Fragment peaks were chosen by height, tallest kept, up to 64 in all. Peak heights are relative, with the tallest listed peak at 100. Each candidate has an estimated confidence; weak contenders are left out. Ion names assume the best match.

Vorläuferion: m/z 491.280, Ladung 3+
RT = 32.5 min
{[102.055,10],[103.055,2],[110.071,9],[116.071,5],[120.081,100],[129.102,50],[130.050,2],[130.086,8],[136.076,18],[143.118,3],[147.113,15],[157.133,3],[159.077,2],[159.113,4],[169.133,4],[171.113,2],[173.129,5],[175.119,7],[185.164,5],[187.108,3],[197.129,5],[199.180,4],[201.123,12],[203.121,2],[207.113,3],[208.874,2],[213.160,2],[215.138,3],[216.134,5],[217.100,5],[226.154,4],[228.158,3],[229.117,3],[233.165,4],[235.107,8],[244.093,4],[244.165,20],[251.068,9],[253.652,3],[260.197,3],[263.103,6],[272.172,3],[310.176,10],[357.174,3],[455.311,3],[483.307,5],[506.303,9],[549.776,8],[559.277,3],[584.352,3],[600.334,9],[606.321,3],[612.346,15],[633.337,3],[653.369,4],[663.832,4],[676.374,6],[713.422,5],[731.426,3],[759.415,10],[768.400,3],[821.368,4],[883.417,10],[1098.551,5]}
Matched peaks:
102.055  imm E
120.081  imm F
129.102  y1-H2O
130.086  y1-NH3
147.113  y1
201.123  int(VE-CO)
226.154  y2-H2O
229.117  int(VE)
244.093  int(DQ)
244.165  y2
357.174  int(IDQ)
455.311  a5
483.307  b5
549.776  b10-NH3++
584.352  a6
600.334  y5
606.321  b11-NH3++
612.346  b6
713.422  y6
759.415  b7
1098.551  b10-NH3
Call: LRGGVEFIDQIPK
Certainty: very high, 99%
Also possible: n/a
Mods: none | Formula: C67H110N18O19 | Calculated mass: 1470.8195 Da | Intensity explained: 59% | Bond coverage: 6 of 12 | Neutral mass: 1470.818 Da | Order taken from the database: L1-V5, D9-I11

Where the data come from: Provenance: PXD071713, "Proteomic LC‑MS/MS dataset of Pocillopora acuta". The sample analysed here came from Pocillopora acuta. Recorded for this sample: material: whole larvae (pool of 10); time: planula larva. Proteins were digested with trypsin. Data were collected with HCD fragmentation on Q Exactive HF.